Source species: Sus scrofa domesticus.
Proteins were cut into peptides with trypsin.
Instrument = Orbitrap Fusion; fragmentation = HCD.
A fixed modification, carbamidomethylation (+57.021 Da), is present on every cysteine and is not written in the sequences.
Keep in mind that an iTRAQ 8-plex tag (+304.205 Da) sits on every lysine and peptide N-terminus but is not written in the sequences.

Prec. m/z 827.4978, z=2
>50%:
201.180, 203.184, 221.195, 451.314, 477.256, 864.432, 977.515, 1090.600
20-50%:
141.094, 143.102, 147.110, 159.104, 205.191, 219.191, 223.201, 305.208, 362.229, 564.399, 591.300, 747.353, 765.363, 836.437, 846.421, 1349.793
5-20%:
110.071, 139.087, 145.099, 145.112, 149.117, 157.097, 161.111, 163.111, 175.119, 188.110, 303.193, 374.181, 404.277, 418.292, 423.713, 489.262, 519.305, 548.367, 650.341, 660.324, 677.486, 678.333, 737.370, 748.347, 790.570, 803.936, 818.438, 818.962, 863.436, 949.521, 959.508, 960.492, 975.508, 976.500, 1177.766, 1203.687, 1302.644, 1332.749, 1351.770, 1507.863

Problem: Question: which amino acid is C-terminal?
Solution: It is lysine (K).

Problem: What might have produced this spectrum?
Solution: GDNSSVLIIK
Match probability: 99%

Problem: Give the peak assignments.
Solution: 362.229: b1+ | 451.314: y1+ | 477.256: b2+ | 564.399: y2+ | 591.300: b3+ | 650.341: a4+ | 660.324: b4-H2O+ | 677.486: y3+ | 678.333: b4+ | 737.370: a5+ | 747.353: b5-H2O+ | 748.347: b5-NH3+ | 765.363: b5+ | 790.570: y4+ | 836.437: a6+ | 846.421: b6-H2O+ | 864.432: b6+ | 949.521: a7+ | 959.508: b7-H2O+ | 960.492: b7-NH3+ | 977.515: b7+ | 1090.600: b8+ | 1203.687: b9+

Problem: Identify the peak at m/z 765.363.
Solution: That's b5+ at m/z 765.363, in other words the first 5 residues (GDNSS), charge 1+.

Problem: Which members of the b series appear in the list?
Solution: b1, b2, b3, b4, b5, b6, b7, b8 and b9.

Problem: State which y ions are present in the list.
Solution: y1, y2, y3 and y4.